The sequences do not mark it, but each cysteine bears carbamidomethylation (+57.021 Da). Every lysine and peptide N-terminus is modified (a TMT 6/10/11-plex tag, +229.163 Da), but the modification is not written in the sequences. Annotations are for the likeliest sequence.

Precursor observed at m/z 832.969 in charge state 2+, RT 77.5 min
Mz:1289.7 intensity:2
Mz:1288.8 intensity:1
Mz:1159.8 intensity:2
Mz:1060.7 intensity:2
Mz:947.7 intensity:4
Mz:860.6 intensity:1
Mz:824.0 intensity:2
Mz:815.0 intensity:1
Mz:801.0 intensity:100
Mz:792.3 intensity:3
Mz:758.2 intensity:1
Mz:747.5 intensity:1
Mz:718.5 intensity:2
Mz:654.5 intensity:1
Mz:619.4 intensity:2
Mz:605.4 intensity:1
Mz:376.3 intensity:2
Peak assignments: 947.7 -> y6+, 824.0 -> prec-H2O++, 1060.7 -> y7+, 1159.8 -> y8+, 718.5 -> b4+, 1289.7 -> b9+, 376.3 -> y1+, 619.4 -> y3+, 747.5 -> y4+, 605.4 -> b3+
Sequences that fit:
1. M[+15.9949]EVISLQNEK (prob. 90%)
Modifications: oxidation on M1 | Explained intensity: 15%

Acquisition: Organism: Homo sapiens. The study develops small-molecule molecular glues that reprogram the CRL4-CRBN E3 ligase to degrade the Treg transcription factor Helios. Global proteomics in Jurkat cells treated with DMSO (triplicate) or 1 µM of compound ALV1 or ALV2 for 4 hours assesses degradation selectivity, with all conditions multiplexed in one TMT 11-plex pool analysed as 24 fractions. Sample conditions: run type: fraction series; strain: Jurkat; material: cells; health: T-cell acute lymphoblastic leukemia cell line; time: 4 hours; tmt channels: vehicle (DMSO) x3, ALV1 1 µM, ALV2 1 µM; fraction: 13. The sample was digested using trypsin. The measurements used Orbitrap Fusion Lumos as the mass spectrometer and CID for fragmentation. Fragment tolerance: 0.5 m/z.